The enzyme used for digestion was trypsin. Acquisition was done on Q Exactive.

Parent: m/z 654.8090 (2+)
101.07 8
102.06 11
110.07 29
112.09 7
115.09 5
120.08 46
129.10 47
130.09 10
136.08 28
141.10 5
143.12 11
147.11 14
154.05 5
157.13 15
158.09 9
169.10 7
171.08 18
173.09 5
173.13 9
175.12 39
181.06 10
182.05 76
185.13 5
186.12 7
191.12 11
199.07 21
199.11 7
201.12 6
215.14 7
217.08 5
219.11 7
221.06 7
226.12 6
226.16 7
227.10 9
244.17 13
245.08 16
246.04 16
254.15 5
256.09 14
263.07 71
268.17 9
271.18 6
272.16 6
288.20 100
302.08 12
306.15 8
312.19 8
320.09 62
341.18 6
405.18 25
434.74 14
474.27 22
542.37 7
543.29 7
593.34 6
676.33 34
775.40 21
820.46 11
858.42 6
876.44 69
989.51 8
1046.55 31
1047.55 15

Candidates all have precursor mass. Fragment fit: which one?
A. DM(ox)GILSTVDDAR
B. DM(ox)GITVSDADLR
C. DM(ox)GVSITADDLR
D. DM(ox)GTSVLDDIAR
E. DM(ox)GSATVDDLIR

Answer B: DM(ox)GITVSDADLR.

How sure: near certain, 99%
Peak annotations: 175.12 y1 | 288.20 y2 | 474.27 y4 | 676.33 y6 | 775.40 y7 | 876.44 y8 | 1046.55 y10 | 263.07 b2 | 320.09 b3 | 158.09 y1-NH3 | 271.18 y2-NH3 | 199.07 b2-CH4SO | 256.09 b3-CH4SO | 302.08 b3-H2O | 173.13 internal TV-CO | 201.12 internal TV | 215.14 internal IT | 254.15 internal GIT-H2O | 272.16 internal GIT | 112.09 imm(R-NH3)